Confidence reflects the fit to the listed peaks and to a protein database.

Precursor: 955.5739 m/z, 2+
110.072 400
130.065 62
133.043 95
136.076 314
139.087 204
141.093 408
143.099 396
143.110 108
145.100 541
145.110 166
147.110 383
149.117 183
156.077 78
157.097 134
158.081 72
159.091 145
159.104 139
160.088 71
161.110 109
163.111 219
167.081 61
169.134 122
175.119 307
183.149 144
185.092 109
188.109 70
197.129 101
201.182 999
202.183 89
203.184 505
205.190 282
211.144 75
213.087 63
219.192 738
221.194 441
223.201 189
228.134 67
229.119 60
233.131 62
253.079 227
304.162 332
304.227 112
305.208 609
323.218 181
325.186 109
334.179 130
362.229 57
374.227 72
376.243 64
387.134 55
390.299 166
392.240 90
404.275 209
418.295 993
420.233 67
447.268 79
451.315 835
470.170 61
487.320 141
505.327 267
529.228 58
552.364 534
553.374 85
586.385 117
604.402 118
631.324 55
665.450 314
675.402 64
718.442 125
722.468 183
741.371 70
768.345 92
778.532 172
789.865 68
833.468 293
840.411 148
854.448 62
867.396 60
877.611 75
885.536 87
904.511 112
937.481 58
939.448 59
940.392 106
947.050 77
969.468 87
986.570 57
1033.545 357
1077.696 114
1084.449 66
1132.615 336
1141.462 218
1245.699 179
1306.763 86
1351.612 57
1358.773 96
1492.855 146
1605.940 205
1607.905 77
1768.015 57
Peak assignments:
m/z 451.315: y1
m/z 552.364: y2
m/z 665.450: y3
m/z 778.532: y4
m/z 877.611: y5
m/z 1077.696: y7
m/z 1306.763: y9
m/z 1492.855: y11
m/z 418.295: b1
m/z 505.327: b2
m/z 604.402: b3
m/z 718.442: b4
m/z 833.468: b5
m/z 904.511: b6
m/z 1033.545: b7
m/z 1132.615: b8
m/z 1245.699: b9
m/z 1358.773: b10
m/z 487.320: b2-H2O
m/z 586.385: b3-H2O
m/z 390.299: a1
m/z 947.050: parent-NH3^2
Possible sequences:
* [iTRAQ8plex]-ISVNDAEVILTK[iTRAQ8plex], probability 0.99
PTMs: an iTRAQ 8-plex tag on the N-terminus and an iTRAQ 8-plex tag on K12
Calculated monoisotopic mass: 1909.1346 Da
Precursor error: -0.7 ppm

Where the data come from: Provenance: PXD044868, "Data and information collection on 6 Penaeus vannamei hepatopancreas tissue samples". The material is from Penaeus vannamei. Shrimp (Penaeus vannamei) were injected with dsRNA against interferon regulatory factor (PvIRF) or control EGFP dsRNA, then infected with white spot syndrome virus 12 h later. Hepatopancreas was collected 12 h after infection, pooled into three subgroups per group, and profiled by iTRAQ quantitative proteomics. Sample conditions: material: hepatopancreas; treatment: white spot syndrome virus infection; time: 12 h post infection. Proteins were digested with trypsin. Recorded on Q Exactive HF.